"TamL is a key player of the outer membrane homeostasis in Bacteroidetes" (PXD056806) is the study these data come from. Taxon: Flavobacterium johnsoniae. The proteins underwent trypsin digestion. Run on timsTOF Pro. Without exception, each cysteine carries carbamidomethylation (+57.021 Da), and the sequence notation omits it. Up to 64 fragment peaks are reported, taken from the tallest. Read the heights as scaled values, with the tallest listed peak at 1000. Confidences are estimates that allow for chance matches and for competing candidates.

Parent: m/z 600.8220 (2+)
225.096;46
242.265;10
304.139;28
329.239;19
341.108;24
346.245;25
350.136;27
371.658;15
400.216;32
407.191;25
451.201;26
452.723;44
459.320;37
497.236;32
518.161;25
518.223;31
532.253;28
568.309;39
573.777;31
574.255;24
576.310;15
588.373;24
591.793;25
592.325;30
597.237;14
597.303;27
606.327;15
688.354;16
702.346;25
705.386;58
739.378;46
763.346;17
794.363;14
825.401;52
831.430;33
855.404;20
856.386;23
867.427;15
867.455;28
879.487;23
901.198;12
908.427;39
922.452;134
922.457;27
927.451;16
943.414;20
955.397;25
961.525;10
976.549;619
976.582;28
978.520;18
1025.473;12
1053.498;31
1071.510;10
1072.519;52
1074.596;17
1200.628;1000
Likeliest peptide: SHPQYEIAKK (0.99)
Modifications: none
Elemental formula: C54H85N15O16
Monoisotopic mass: 1199.6299 Da
Intensity explained: 61%
Bond coverage: 5 of 9
Source protein: O-succinylhomoserine sulfhydrylase (metZ, A0A1J7CB06)
Position in protein: 291-300
Taxon: Flavobacterium johnsoniae
Precursor neutral mass: 1199.629 Da
Order not fixed by the main ion series: S1-H2, Q4-Y5, A8-K10
Identified fragments: 225.096 (b2), 304.139 (b3-H2O), 346.245 (y3), 371.658 (b6 2+), 459.320 (y4), 518.223 (int(PQYE)), 588.373 (y5), 702.346 (int(PQYEIA)), 855.404 (b7), 879.487 (y7), 908.427 (b8-H2O), 976.549 (y8), 1200.628 (precursor)